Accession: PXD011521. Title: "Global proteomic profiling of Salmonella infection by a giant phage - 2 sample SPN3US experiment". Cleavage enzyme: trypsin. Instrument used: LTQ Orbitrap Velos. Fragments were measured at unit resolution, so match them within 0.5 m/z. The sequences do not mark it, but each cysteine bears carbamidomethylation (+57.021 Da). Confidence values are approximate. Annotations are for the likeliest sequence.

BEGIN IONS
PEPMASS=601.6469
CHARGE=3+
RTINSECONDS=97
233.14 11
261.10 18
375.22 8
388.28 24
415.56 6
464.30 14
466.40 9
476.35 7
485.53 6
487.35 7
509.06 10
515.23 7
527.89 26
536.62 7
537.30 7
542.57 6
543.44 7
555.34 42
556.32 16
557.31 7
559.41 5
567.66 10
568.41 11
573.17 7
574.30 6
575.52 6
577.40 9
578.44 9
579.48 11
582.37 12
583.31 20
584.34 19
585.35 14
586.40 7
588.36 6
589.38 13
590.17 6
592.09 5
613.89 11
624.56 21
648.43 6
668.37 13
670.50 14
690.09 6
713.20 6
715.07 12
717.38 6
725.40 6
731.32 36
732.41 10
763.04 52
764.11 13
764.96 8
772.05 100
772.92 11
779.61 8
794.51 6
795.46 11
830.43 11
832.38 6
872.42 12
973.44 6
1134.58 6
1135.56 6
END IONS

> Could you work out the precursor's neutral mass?
That works out to 1801.919 Da: (m/z − 1.00728) × 3.

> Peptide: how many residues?
15 amino acid residues.

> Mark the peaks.
375.22: y3
731.32: y6
830.43: y7
466.40: y8^2
568.41: y10^2
772.05: y13^2
261.10: b2
668.37: b5
725.40: b6
872.42: b7
973.44: b8
487.35: b8^2
715.07: b12^2
763.04: y13-H2O^2
527.89: b9-H2O^2
233.14: a2
732.41: y6 M+1

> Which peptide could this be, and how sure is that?
1. LFPYFGFTVENIVEK (99%)

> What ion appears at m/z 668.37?
The ion observed at m/z 668.37 is b5. It represents the first 5 residues (LFPYF), charge 1+.

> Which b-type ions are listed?
b2, b5, b6, b7, b8 and b12.

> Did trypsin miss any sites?
None.